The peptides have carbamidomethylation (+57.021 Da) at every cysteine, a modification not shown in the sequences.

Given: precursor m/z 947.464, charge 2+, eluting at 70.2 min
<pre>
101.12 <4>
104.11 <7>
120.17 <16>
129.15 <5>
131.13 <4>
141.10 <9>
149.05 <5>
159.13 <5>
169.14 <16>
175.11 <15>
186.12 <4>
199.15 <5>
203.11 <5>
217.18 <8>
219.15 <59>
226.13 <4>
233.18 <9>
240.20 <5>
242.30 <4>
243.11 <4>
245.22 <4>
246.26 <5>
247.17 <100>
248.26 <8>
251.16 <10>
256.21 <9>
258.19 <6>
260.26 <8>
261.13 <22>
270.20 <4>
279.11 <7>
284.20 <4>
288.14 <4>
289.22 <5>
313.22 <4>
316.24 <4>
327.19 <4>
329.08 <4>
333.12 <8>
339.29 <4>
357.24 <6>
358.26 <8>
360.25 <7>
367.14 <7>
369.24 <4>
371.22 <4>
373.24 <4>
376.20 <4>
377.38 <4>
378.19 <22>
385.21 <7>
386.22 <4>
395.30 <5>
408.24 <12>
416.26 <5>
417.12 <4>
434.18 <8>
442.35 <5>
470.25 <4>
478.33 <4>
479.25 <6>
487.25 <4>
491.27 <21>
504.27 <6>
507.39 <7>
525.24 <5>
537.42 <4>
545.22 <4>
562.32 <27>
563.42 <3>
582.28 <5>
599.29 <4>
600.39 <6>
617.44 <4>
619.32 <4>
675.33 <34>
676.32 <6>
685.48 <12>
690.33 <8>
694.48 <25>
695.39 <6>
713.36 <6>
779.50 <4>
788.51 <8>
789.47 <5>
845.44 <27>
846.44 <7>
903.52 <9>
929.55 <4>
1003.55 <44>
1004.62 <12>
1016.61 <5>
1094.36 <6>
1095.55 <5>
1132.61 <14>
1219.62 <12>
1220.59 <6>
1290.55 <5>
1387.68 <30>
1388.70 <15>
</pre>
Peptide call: VFMQ[Deamidated]PASEGTGIIAGGAMR
Certainty: 0.90
Modifications: deamidation on Q4 | Explained intensity: 58% | Bond coverage: 11 of 18 | Measured neutral mass: 1892.913 Da | Residues the ladder does not order: V1-F2, P5-S7, G9-T10, G16-M18
Peak assignments:
* 247.17 = b2
* 219.15 = a2
* 1003.55 = y11
* 675.33 = y7 or b6
* 1387.68 = y15
* 562.32 = y6
* 845.44 = y9
* 694.48 = y15 2+
* 378.19 = b3
* 491.27 = y5
* 120.17 = imm. F
* 1388.70 = y15 iso1
* 175.11 = y1
* 1132.61 = y12
* 1004.62 = y11 iso1
* 1219.62 = y13 or b12
* 685.48 = y15-H2O 2+
* 434.18 = y4
* 788.51 = y8
* 846.44 = y9 iso1
* 507.39 = b4
* 104.11 = imm. M
* 479.25 = a4
* 289.22 = y2-NH3
* 416.26 = y4-H2O
* 789.47 = y8 iso1
* 545.22 = y6-NH3
* 929.55 = y10-NH3
* 288.14 = y2-H2O
* 563.42 = y6 iso1

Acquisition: Species sampled: Salmonella phage SPN3US. Conditions of this sample: material: cells; medium: M9CA medium with glucose. Digestion protease: trypsin. The spectra were recorded on Orbitrap Fusion Lumos. Fragment masses are of low resolution, good to about 0.5 m/z.